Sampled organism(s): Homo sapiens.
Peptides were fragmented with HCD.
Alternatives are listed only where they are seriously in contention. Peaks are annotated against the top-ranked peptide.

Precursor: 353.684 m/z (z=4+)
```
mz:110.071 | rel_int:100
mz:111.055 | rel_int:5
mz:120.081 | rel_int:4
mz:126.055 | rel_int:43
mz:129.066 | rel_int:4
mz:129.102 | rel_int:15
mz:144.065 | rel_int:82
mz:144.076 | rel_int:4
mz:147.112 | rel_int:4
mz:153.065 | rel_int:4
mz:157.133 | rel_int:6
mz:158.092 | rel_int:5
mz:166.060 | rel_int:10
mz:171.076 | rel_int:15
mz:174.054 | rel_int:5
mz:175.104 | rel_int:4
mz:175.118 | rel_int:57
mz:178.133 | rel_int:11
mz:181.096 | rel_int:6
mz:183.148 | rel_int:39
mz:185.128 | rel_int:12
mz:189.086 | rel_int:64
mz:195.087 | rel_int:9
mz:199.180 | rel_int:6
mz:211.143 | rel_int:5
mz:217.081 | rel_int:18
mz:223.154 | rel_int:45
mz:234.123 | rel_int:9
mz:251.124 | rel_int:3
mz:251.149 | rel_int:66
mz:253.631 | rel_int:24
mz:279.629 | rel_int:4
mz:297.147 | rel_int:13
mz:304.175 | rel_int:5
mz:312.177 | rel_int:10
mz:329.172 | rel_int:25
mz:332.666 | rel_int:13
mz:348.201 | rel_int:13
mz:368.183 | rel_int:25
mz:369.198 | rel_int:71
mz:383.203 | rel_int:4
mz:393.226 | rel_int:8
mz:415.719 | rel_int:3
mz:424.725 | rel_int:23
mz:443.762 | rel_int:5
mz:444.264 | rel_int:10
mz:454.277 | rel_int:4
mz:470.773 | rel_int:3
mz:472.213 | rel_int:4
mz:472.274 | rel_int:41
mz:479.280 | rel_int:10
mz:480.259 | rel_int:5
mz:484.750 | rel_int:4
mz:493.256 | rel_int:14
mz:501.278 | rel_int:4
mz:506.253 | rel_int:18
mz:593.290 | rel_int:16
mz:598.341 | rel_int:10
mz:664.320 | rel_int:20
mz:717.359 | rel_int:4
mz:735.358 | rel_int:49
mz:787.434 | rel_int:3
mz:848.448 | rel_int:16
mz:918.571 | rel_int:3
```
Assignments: 175.118 is y1 +R, 312.177 is y2 +H, 369.198 is y3 +G, 506.253 is y4 +H, 253.631 is y4^2, 593.290 is y5 +S, 297.147 is y5^2, 664.320 is y6 +A, 332.666 is y6^2, 735.358 is y7 +A, 368.183 is y7^2, 848.448 is y8 +L, 424.725 is y8^2, 493.256 is y9^2 +H, 329.172 is y9^3, 217.081 is b2 +DT, 158.092 is y1-NH3, 717.359 is y7-H2O, 415.719 is y8-H2O^2, 189.086 is a2, 157.133 is int. LA-CO, 183.148 is int. PL-CO, 185.128 is int. LA, 195.087 is int. HG, 211.143 is int. PL, 223.154 is int. LH-CO, 251.149 is int. LH, 348.201 is int. PLH, 393.226 is int. HLAA, 110.071 is H immonium
Rank 1: DTPLHLAASHGHR - 0.99
Matched intensity: 69% | Bonds covered: 10 of 12 | Species: Homo sapiens | Precursor neutral mass: 1410.707 Da | Residues the ladder does not order: D1-T2, P3-L4